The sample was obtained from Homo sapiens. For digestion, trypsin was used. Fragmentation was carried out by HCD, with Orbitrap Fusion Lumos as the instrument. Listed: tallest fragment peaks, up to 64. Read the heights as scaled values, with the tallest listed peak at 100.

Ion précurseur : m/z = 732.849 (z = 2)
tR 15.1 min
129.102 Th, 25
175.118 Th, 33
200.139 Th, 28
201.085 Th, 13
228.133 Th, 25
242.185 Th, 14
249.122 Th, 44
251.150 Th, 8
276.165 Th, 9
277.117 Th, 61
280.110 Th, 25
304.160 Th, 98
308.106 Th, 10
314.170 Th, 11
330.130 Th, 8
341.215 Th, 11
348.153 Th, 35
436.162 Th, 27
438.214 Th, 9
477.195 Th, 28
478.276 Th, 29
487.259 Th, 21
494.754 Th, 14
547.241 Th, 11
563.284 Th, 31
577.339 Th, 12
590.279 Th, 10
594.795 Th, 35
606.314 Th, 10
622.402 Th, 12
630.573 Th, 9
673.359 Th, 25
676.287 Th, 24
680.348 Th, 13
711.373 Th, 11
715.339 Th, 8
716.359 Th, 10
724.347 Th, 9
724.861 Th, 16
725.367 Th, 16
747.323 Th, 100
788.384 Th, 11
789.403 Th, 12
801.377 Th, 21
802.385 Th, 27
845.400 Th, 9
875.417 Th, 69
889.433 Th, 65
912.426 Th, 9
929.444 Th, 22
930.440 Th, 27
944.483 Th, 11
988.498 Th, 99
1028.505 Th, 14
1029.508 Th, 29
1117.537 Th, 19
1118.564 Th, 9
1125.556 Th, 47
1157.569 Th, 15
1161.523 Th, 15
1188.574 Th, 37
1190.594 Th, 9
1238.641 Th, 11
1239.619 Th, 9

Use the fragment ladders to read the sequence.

The precursor ion (m/z 732.849, charge 2+) has a neutral mass of 1463.683 Da.

Reading the y ions from the C-terminus, with water plus a proton (19.018) as the start:
y1 175.118: +156.100 = R
y2 304.160: +129.042 = E
y4 547.241: +243.081 = a gap that could be D + Q, or E + N, or G + W
y5 676.287: +129.046 = E
y6 747.323: +71.036 = A
y7 875.417: +128.094 = K
y8 988.498: +113.081 = L/I
y9 1117.537: +129.039 = E
y10 1188.574: +71.037 = A
Difference between MH+ and the last y ion: 276.12 = a gap that could be E + F

b ions in order from the N-terminus, measured from a proton (1.007):
b2 277.117: +276.110 = a gap that could be E + F
b3 348.153: +71.036 = A
b4 477.195: +129.042 = E
b5 590.279: +113.084 = L/I
b7 789.403: +199.124 = a gap that could be A + K
b(n) 1161.523: +372.120 = residues not identified by this step
Last b ion to MH+ minus water: 285.16 = a gap that could be E + R, or V + W

From these steps alone: <276.110>AELKAE<243.081>ER. Read L as L or I.

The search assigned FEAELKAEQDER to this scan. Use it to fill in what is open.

The gap of 276.110 is FE, calculated 276.111.
The gap of 243.081 is QD, calculated 243.086.
The peptide's calculated mass is 1463.689 Da.

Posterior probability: 0.99
What each peak is: 175.118 y1 +R | 304.160 y2 +E | 547.241 y4 +QD | 676.287 y5 +E | 747.323 y6 +A | 875.417 y7 +K | 438.214 y7++ | 988.498 y8 +L | 494.754 y8++ | 1117.537 y9 +E | 1188.574 y10 +A | 594.795 y10++ | 277.117 b2 +FE | 348.153 b3 +A | 477.195 b4 +E | 590.279 b5 +L | 789.403 b7 +KA | 1161.523 b10 +EQD | 1028.505 b9-H2O | 249.122 a2 | 200.139 internal KA | 201.085 internal EA | 242.185 internal LK | 314.170 internal AEL | 330.130 internal EAE